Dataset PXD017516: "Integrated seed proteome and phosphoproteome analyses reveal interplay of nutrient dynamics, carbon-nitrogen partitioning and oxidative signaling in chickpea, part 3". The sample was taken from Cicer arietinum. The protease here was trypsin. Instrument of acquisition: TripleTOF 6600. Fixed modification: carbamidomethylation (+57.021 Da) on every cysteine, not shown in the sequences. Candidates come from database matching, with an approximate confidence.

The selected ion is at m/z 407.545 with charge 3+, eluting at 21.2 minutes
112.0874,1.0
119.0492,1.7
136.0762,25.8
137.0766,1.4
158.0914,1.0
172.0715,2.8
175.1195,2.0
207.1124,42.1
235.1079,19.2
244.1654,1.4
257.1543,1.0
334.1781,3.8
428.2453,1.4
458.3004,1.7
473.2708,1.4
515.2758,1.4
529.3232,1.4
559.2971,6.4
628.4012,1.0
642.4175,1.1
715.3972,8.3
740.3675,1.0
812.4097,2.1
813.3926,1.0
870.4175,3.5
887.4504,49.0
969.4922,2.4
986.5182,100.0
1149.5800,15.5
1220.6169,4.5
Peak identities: 986.5182 [y8]; 887.4504 [y7]; 207.1124 [a2]; 136.0762 [immonium Y]; 235.1079 [b2]; 1149.5800 [y9]; 715.3972 [y5]; 559.2971 [y4]; 1220.6169 [p]; 334.1781 [b3]; 870.4175 [y7-NH3]; 969.4922 [y8-NH3]; 812.4097 [y6-H2O]; 175.1195 [y1]; 112.0874 [immonium R-NH3]; 158.0914 [y1-NH3]; 813.3926 [y6-NH3]
Rank 1: AYVGDRPTWR (0.99)
Theoretical neutral mass: 1219.6098 Da
Intensity explained: 94%
Cleavages seen: 6 of 9
Protein match: Thioredoxin-like protein Clot (LOC101506163, A0A1S2Z192)
Location: 73-82
Protein's organism: Cicer arietinum
Observed mass: 1219.613 Da
Residues whose order the peaks leave open: G4-D5, P7-W9